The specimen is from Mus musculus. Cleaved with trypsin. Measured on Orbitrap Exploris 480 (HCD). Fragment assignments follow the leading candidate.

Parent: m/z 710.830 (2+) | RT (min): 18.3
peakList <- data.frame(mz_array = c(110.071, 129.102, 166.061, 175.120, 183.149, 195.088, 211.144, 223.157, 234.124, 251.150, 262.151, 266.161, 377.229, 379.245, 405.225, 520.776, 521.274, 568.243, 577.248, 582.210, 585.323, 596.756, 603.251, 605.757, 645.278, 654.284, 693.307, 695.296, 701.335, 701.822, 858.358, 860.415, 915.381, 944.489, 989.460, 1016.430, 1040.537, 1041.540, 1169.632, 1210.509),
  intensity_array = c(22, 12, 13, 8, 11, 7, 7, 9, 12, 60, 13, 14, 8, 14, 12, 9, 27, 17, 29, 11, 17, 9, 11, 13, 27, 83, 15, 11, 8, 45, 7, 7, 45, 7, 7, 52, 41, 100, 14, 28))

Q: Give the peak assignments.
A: 175.12 y1 +R, 582.21 y4 +SC[Carbamidomethyl]C[Carbamidomethyl], 695.30 y5 +L, 858.36 y6 +Y, 915.38 y7 +G, 1016.43 y8 +T, 577.25 y9 2+ +H, 1210.51 y10 +G, 605.76 y10 2+, 654.28 y11 2+ +P, 211.14 b2 +LP, 405.23 b4 +GH, 568.24 y9-H2O 2+, 596.76 y10-H2O 2+, 645.28 y11-H2O 2+, 183.15 a2, 377.23 a4, 701.82 precursor-H2O 2+, 195.09 int(GH), 110.07 Imm-H

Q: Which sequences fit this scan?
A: LPGHTGYLSC[Carbamidomethyl]C[Carbamidomethyl]R
Estimated confidence: confident
Alternatives: n/a

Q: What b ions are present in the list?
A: b2 and b4.

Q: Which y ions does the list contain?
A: y1, y4, y5, y6, y7, y8, y9, y10 and y11.

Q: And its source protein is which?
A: Guanine nucleotide-binding protein G(I)/G(S)/G(T) subunit beta-2 (Gnb2, P62880), residues 139 to 150 (other genes whose proteins hold it: 1).